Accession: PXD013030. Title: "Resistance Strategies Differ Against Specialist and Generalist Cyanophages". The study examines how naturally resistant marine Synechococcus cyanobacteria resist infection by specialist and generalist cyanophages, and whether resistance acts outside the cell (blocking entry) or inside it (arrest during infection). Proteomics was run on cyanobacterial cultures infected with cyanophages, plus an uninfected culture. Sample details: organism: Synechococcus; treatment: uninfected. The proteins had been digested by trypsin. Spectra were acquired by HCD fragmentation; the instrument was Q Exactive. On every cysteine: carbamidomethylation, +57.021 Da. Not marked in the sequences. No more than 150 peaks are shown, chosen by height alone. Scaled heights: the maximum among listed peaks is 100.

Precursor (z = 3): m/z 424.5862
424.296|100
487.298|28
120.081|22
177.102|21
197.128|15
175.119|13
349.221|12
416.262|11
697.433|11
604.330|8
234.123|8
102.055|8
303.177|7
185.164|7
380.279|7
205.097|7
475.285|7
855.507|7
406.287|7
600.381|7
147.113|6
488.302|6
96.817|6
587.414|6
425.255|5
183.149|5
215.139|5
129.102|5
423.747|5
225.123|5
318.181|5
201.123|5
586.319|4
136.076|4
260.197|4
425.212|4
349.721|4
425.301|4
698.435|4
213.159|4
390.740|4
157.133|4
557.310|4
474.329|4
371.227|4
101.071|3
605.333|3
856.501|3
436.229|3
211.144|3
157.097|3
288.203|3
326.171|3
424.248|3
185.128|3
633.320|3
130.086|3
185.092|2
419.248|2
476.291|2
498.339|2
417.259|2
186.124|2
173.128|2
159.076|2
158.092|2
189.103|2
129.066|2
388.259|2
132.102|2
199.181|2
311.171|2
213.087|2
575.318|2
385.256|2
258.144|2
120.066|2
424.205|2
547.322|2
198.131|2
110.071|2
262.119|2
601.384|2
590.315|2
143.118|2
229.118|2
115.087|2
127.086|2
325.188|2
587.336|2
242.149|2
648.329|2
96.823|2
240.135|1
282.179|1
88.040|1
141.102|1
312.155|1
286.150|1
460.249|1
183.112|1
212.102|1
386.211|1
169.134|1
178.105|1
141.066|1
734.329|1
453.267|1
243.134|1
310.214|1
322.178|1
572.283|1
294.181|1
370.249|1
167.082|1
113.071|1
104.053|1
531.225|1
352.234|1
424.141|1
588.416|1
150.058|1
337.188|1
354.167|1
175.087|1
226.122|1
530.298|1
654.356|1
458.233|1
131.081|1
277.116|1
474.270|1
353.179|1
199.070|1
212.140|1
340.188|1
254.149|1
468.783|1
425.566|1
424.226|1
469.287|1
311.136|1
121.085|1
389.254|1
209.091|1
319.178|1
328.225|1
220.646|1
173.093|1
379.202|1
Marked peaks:
m/z 175.119: y1
m/z 303.177: y2
m/z 416.262: y3
m/z 487.298: y4
m/z 600.381: y5
m/z 697.433: y6
m/z 349.221: y6 2+
m/z 855.507: y8
m/z 205.097: b2
m/z 318.181: b3
m/z 474.270: b5
m/z 575.318: b6
m/z 158.092: y1-NH3
m/z 286.150: y2-NH3
m/z 469.287: y4-H2O
m/z 390.740: y7-H2O 2+
m/z 419.248: y8-H2O 2+
m/z 468.783: y9-H2O 2+
m/z 557.310: b6-H2O
m/z 654.356: b7-H2O
m/z 177.102: a2
m/z 547.322: a6
m/z 129.102: VG-CO internal
m/z 131.081: GT-CO internal
m/z 141.066: GT-H2O internal
m/z 157.097: VG internal
m/z 157.133: LA-CO internal
m/z 159.076: GT internal
m/z 183.149: PL-CO internal
m/z 185.128: LA internal
m/z 185.164: IV-CO internal
m/z 211.144: PL internal
m/z 213.159: IV internal
m/z 240.135: VGT-H2O internal
m/z 242.149: LQ internal
m/z 258.144: VGT internal
m/z 282.179: PLA internal
m/z 371.227: IVGT internal
m/z 101.071: imm(Q)
m/z 120.081: imm(F)
m/z 121.085: imm(F) 13C
m/z 178.105: a2 13C
m/z 349.721: y6 2+ 13C
m/z 488.302: y4 13C
m/z 601.384: y5 13C
m/z 698.435: y6 13C
Candidate: GFIVGTPLALQR (very strong)
Chemical formula: C59H98N16O15
Calculated monoisotopic mass: 1270.7398 Da
Matched intensity: 41%
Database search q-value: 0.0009